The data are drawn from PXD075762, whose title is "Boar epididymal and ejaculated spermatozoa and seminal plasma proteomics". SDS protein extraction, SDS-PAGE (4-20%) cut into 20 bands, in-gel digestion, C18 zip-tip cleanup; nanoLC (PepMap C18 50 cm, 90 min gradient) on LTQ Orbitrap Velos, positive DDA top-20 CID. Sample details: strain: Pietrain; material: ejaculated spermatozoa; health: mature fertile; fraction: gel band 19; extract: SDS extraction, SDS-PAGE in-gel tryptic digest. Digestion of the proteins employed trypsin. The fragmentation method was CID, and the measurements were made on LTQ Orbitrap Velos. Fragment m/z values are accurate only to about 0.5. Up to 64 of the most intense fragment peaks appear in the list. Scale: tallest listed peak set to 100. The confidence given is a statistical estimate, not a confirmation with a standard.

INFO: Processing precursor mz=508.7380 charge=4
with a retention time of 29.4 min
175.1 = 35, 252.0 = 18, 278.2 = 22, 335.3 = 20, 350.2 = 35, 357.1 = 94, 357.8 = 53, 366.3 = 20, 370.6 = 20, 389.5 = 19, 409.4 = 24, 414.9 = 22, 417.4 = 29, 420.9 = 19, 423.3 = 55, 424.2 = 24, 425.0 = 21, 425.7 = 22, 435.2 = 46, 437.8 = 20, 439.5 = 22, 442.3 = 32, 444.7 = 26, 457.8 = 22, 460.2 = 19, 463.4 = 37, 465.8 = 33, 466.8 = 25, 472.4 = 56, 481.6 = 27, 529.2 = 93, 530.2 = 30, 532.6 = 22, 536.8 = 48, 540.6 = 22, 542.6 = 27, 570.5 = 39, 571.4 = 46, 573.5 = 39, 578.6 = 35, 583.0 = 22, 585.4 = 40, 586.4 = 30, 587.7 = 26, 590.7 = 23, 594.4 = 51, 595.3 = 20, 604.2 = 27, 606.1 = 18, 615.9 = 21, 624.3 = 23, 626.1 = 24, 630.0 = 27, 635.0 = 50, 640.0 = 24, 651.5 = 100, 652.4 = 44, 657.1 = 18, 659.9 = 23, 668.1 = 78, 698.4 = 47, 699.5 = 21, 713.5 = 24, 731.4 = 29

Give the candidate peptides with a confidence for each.
LGRNEKFDFGHW(ox)GHC(cam)R
Match probability: 85%
Alternative assignments: none

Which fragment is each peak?
651.5 [b11^2], 529.2 [y4], 668.1 [y10^2], 472.4 [y3], 423.3 [b7^2 or b4-H2O], 594.4 [y9^2], 536.8 [y8^2], 698.4 [b6], 570.5 [b5], 175.1 [y1], 530.2 [y4 13C], 731.4 [y5], 583.0 [b10^2], 699.5 [b6 13C], 366.3 [y5^2], 335.3 [y2]

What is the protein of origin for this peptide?
Sperm-associated acrosin inhibitor (P26461), residues 74 to 89; number of other genes with the same peptide: 20.

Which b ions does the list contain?
b5, b6, b10 and b11.